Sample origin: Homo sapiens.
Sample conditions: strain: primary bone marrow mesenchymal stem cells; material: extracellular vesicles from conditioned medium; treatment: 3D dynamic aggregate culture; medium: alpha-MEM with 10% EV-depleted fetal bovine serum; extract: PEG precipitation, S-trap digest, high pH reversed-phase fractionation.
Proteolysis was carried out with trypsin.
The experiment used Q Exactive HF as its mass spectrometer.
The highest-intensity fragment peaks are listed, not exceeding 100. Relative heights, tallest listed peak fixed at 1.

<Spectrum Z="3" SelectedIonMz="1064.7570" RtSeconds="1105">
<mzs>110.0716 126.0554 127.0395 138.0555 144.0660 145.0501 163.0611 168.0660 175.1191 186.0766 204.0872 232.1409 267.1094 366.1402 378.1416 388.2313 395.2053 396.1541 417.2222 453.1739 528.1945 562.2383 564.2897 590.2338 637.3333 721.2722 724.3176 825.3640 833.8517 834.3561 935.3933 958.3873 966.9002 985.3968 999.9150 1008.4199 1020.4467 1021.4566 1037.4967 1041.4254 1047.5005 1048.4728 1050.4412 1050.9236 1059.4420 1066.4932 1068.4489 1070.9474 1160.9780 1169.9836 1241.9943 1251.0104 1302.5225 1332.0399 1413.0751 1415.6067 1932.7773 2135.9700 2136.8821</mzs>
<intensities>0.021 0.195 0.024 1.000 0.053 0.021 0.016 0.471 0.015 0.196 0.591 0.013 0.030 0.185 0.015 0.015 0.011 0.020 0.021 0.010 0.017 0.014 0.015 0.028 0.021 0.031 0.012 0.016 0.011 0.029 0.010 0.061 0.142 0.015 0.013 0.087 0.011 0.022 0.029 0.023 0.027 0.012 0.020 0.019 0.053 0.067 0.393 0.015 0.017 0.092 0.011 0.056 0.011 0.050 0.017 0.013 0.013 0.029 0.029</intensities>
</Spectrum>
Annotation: [(175.1191, "y1 +R"), (232.1409, "y2 +G"), (417.2222, "y4 +GQ"), (564.2897, "y5 +F"), (724.3176, "y6 +C[Carbamidomethyl]"), (825.3640, "y7 +T"), (985.3968, "y8 +C[Carbamidomethyl]"), (833.8517, "y14++"), (267.1094, "b2 +HE"), (396.1541, "b3 +E"), (453.1739, "b4 +G"), (590.2338, "b5 +H"), (721.2722, "b6 +M"), (834.3561, "b7 +L"), (378.1416, "b3-H2O"), (562.2383, "a5"), (138.0555, "ox HexNAc fragment"), (144.0660, "ox HexNAc fragment"), (168.0660, "ox HexNAc-2H2O"), (186.0766, "ox HexNAc-H2O"), (204.0872, "ox HexNAc"), (366.1402, "ox HexHexNAc"), (528.1945, "ox Hex2HexNAc"), (966.9002, "Y0++"), (1068.4489, "Y1++"), (1169.9836, "Y2++"), (1251.0104, "Y3++"), (1332.0399, "Y4++"), (1413.0751, "Y5++"), (1932.7773, "Y0"), (110.0716, "immonium H")]
Call: HEEGHMLN[Glycan:HexNAc3Hex4]C[Carbamidomethyl]TC[Carbamidomethyl]FGQGR at M+2 [0.90]
Mods: an N-glycan of composition HexNAc3Hex4 on N8, carbamidomethylation on C9 and carbamidomethylation on C11
Chemical formula: C125H196N30O61S3
Monoisotopic mass: 3189.2319 Da
Bonds covered: 13 of 15
Protein: Fibronectin (FN1, P02751)
Species: Homo sapiens
Precursor neutral mass: 3191.249 Da (M+2 peak)
Order not fixed by the main ion series: H1-E2, G13-Q14